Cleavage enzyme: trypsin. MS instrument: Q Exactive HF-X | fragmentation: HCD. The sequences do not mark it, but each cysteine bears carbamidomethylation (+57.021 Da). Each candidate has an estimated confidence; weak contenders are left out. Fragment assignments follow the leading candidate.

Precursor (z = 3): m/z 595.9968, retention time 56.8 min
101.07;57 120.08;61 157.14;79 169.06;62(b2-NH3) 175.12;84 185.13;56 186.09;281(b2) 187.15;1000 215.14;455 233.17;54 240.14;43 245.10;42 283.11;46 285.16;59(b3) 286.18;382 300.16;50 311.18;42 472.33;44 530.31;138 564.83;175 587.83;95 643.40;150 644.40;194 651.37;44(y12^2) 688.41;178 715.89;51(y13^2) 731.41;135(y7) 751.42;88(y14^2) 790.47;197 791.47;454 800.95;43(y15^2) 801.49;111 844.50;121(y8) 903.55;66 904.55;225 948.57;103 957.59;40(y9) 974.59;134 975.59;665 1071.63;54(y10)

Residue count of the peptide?
Its length is 17 residues.

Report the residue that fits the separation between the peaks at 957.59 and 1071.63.
Taking the difference yields 114.04, in agreement with asparagine (N), residue mass 114.04.

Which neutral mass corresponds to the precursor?
Take the m/z, subtract 1.00728, multiply what remains by 3, and you get 1784.969 Da.

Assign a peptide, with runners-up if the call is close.
1. ANVAEVMNIIGNVEGKK	very high
Probably mixed in: TIALFINQIR [z=2] - 175.12 (y1); 215.14 (b2); 286.18 (b3); 530.31 (y4); 643.40 (y5); 790.47 (y6); 903.55 (y7); 974.59 (y8)